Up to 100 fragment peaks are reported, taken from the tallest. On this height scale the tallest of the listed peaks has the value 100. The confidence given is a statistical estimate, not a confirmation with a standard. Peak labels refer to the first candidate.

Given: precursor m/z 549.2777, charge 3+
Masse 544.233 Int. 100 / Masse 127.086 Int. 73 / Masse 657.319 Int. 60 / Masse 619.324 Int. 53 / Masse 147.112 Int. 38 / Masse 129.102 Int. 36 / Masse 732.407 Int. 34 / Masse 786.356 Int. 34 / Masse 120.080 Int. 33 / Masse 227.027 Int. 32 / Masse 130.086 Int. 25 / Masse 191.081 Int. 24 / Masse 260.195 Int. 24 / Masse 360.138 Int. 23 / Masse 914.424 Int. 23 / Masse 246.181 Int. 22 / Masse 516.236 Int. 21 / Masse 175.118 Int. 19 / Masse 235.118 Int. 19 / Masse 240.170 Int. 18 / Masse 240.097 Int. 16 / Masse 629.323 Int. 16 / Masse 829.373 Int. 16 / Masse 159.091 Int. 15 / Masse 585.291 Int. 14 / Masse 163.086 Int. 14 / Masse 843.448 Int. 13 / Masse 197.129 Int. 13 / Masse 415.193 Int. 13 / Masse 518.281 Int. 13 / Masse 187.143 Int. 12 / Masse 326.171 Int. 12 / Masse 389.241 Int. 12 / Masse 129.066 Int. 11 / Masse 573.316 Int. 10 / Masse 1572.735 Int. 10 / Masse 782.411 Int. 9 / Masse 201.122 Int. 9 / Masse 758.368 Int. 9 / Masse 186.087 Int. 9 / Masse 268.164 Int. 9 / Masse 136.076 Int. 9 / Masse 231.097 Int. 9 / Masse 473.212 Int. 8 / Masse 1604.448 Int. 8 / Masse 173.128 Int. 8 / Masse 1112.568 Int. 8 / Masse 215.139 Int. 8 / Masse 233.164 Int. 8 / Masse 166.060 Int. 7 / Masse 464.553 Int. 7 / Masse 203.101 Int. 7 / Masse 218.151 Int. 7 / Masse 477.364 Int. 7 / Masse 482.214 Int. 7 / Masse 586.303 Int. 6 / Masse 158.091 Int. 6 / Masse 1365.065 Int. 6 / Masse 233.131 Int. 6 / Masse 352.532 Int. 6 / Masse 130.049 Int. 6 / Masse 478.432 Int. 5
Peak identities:
| m/z | ion |
|---|---|
| 129.102 | y1-H2O |
| 130.086 | y1-NH3 |
| 147.112 | y1 |
| 260.195 | y2 |
| 360.138 | internal TEE |
| 389.241 | y3 |
| 415.193 | b3 |
| 516.236 | a4 |
| 518.281 | y4 |
| 544.233 | b4 |
| 619.324 | y5 |
| 629.323 | a5 |
| 657.319 | b5 |
| 732.407 | y6 |
| 758.368 | a6 |
| 786.356 | b6 |
| 843.448 | y7-NH3 |
| 914.424 | b7 |
Putative peptide: REEEIEQLTEELK [90%]
Mods: none | Chemical formula: C69H116N18O28 | Matched intensity: 49% | Bond coverage: 10 of 12 | Protein's organism: Homo sapiens | Neutral mass: 1644.811 Da

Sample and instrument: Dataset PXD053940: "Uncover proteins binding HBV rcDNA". The sample was taken from Homo sapiens. Enzyme used for proteolysis: trypsin. Data were collected with HCD fragmentation on Orbitrap Exploris 480.